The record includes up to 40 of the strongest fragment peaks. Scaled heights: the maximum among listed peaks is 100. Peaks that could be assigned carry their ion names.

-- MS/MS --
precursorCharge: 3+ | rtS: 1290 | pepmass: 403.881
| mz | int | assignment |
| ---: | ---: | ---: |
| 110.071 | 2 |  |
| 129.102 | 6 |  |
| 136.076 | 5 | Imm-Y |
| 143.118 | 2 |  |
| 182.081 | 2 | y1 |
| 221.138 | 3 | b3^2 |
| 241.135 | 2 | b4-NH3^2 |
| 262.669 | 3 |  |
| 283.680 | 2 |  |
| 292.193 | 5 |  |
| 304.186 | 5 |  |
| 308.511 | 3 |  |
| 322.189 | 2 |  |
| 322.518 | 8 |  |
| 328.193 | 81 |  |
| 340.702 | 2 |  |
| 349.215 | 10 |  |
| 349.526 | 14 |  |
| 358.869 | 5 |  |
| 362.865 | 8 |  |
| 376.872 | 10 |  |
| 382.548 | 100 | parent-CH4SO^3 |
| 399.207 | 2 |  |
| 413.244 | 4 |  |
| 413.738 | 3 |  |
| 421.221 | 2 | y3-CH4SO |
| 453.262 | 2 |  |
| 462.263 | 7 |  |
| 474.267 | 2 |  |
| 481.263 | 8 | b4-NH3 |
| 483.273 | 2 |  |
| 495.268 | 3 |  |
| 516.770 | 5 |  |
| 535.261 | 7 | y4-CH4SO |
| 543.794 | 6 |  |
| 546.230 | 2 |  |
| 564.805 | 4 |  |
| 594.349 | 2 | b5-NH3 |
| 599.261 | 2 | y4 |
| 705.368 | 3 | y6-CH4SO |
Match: RQRGINM[+15.9949]RY
Estimated confidence: 0.90
Next best: none
Modified residues: oxidation on M7
Theoretical neutral mass: 1208.6197 Da
Matched intensity: 39%
Backbone bonds with an ion: 3 of 8
Protein: Clustered mitochondria protein homolog (CLUH, O75153)
Location: 780-788
Measured neutral mass: 1208.621 Da
Residues whose order the peaks leave open: R1-R3, G4-I5, N6-R8

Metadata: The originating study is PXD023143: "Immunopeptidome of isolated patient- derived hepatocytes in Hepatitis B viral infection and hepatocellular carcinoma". The sample under study is from Homo sapiens. Sample conditions: extract: HLA-I bound peptides (immunoprecipitation). The peptides were not produced by a protease digestion step. Peptides were fragmented with HCD and the spectra were recorded on Orbitrap Fusion Lumos.